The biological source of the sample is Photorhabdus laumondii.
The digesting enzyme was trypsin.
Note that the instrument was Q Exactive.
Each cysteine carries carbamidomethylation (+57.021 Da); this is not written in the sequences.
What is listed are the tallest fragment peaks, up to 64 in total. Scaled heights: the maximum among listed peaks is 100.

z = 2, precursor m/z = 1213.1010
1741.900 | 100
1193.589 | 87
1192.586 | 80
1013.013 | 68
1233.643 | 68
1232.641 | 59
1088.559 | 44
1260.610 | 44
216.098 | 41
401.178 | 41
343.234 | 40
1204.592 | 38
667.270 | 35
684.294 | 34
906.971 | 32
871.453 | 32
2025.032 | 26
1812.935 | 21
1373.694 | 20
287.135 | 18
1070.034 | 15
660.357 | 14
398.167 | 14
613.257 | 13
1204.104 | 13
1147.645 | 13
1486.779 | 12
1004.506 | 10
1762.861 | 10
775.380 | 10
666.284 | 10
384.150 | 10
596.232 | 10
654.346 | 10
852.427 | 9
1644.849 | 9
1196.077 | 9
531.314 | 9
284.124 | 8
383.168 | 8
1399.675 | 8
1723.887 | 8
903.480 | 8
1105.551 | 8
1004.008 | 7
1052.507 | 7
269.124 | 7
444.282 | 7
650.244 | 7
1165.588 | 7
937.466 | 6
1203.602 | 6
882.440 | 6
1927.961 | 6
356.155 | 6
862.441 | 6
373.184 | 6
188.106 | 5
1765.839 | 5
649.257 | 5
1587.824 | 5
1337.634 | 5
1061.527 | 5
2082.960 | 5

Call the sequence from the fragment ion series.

Given a precursor m/z of 1213.1010 and a charge of 2+, the neutral mass equals 2424.187 Da.

y-ion series, C-terminus onward, starting at 19.018 (water plus a proton):
y? 343.234: +324.216 = an unassigned stretch
y? 444.282: +101.048 = T
y? 531.314: +87.032 = S
y? 660.357: +129.043 = E
y? 775.380: +115.023 = D
y? 903.480: +128.100 = K
y? 1088.559: +185.079 = tentatively A + N, or G + Q, order unknown
y? 1260.610: +172.051 = tentatively D + G, order unknown
y? 1373.694: +113.084 = L/I
y? 1486.779: +113.085 = L/I
y? 1587.824: +101.045 = T
y? 1644.849: +57.025 = G
y? 1741.900: +97.051 = P
y? 1812.935: +71.035 = A
y? 1927.961: +115.026 = D
y? 2025.032: +97.071 = P
Going from the last y ion to the whole peptide (MH+): 400.16 = an unassigned stretch

The b series goes from the N-terminus, and its starting value is a proton (1.007):
b2 216.098: +215.091 = tentatively N + T, or Q + S, order unknown
b3 287.135: +71.037 = A
b4 401.178: +114.043 = N
b6 613.257: +212.079 = tentatively D + P, order unknown
b7 684.294: +71.037 = A
b? 1052.507: +368.213 = an unassigned stretch
b? 1165.588: +113.081 = L/I
b? 1337.634: +172.046 = tentatively D + G, order unknown
b? 1765.839: +428.205 = an unassigned stretch
b? 2082.960: +317.121 = tentatively M + W, order unknown
Whole peptide (MH+, less water) minus the last b ion: 324.22 = an unassigned stretch

Reading, N- to C-terminus: [gap 215.091]ANPDAPGTLL[gap 172.046][gap 185.079]KDEST[gap 324.216] (unresolved stretches are given as masses). Read L as L or I.

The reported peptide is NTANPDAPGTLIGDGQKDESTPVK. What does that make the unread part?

- NT: calculated 215.091, observed 215.091
- GD: calculated 172.048, observed 172.046
- GQ: calculated 185.080, observed 185.079
- PVK: calculated 324.216, observed 324.216
Peptide mass: 2424.177 Da (calculated).

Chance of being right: 0.99
Peaks accounted for: 188.106 = a2; 216.098 = b2; 269.124 = b3-H2O; 284.124 = internal PDA; 287.135 = b3; 343.234 = y3; 373.184 = a4; 383.168 = b4-H2O; 384.150 = b4-NH3; 398.167 = internal ANPD; 401.178 = b4; 444.282 = y4; 531.314 = y5; 596.232 = b6-NH3; 613.257 = b6; 660.357 = y6; 666.284 = b7-H2O; 667.270 = b7-NH3; 684.294 = b7; 775.380 = y7; 862.441 = y17-H2O++; 871.453 = y17++; 903.480 = y8; 906.971 = y18++; 1004.008 = y20-H2O++; 1004.506 = y20-NH3++; 1013.013 = y20++; 1052.507 = b11; 1061.527 = y21-NH3++; 1070.034 = y21++; 1088.559 = y10; 1105.551 = y22++; 1165.588 = b12; 1204.592 = parent-NH3++; 1260.610 = y12; 1337.634 = b14; 1373.694 = y13; 1486.779 = y14; 1587.824 = y15; 1644.849 = y16; 1723.887 = y17-H2O; 1741.900 = y17; 1765.839 = b18; 1812.935 = y18; 1927.961 = y19; 2025.032 = y20; 2082.960 = b21